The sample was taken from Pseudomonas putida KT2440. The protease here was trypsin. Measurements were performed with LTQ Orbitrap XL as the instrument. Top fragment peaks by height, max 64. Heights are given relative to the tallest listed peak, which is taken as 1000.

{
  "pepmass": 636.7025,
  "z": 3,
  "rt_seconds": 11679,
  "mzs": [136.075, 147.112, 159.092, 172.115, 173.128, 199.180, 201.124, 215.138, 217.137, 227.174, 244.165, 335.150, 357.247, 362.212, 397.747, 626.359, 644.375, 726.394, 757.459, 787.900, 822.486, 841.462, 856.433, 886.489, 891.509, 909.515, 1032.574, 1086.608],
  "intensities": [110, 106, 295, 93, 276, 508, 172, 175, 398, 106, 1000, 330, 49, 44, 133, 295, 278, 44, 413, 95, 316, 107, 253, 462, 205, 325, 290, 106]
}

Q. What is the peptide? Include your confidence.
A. LINREPVSLELTWLPK
Certainty: 99%

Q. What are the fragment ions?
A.
- y1, 147.112
- imm W, 159.092
- internal SL-CO, 173.128
- a2, 199.180
- internal SL, 201.124
- internal LT, 215.138
- b2, 227.174
- y2, 244.165
- y3, 357.247
- b6²⁺, 362.212
- b5, 626.359
- y5, 644.375
- y6, 757.459
- b7, 822.486
- y14²⁺, 841.462
- y7, 886.489
- b8-H2O, 891.509
- b8, 909.515
- y9, 1086.608

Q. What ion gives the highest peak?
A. The ion at m/z 244.165 is y2, corresponding to the last 2 residues (PK), charge 1+.

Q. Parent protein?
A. Transcriptional regulator, GntR family (PP_0204, Q88RC8), residues 137 to 152.

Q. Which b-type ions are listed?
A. b2, b5, b6, b7 and b8.